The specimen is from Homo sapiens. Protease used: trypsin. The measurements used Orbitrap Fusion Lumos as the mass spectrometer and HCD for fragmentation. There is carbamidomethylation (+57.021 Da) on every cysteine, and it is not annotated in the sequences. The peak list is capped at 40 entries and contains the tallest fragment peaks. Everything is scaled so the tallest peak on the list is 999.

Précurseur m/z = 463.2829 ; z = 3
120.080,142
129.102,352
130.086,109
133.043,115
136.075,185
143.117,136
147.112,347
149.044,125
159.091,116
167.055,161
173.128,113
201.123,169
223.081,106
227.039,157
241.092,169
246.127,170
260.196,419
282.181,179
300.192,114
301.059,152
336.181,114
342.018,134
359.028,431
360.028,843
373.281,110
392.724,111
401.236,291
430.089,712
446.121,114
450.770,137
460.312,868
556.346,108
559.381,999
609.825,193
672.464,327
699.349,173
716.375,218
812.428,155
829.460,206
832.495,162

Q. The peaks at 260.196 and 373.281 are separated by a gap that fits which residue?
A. That is a gap of 113.085, so it matches leucine or isoleucine (L/I) (residue mass 113.084).

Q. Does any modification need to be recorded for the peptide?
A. None to report.

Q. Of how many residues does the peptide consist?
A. A total of 12 residues.

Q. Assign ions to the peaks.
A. y1 at 147.112, y2 at 260.196, y3 at 373.281, y4 at 460.312, y5 at 559.381, y6 at 672.464, y7 at 832.495, b2(2+) at 129.102, b5 at 556.346, b6 at 716.375, b7 at 829.460, y1-NH3 at 130.086, b6-NH3 at 699.349, b7-NH3 at 812.428, internal-SI-CO at 173.128, internal-SI at 201.123, internal-LVS-H2O at 282.181, internal-LVS at 300.192, imm. C(cam) at 133.043

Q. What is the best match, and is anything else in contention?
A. KKGLECLVSILK, 0.99